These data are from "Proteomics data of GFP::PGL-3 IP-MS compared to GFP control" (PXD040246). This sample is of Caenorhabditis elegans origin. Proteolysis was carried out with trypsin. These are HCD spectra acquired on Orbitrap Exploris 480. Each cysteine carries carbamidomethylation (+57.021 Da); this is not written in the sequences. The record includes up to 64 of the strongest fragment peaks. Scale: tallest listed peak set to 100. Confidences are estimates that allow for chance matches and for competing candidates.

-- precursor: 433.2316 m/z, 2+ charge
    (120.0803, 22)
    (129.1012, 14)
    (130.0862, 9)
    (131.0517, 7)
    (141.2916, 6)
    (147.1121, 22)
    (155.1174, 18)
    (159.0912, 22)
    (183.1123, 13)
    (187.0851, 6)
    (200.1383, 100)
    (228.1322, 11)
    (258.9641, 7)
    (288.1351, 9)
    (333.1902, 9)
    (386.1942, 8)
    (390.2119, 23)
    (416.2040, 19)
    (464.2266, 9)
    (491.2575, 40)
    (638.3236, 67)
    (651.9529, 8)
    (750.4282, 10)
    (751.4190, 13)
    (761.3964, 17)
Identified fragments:
120.0803,Imm-F
129.1012,y1-18
130.0862,y1-17
147.1121,y1
159.0912,Imm-W
200.1383,a2
228.1322,b2
333.1902,y2
390.2119,y3
491.2575,y4
638.3236,y5
751.4190,y6
Plausible peptides:
1) NLFTGWK, almost certain, 99%
PTMs: none; Calculated monoisotopic mass: 864.4494 Da; Precursor mass error: -0.9 ppm; Cleavages seen: 6 of 6; Source protein: B30.2/SPRY domain-containing protein (gid-1, Q9XWK4); Precursor neutral mass: 864.449 Da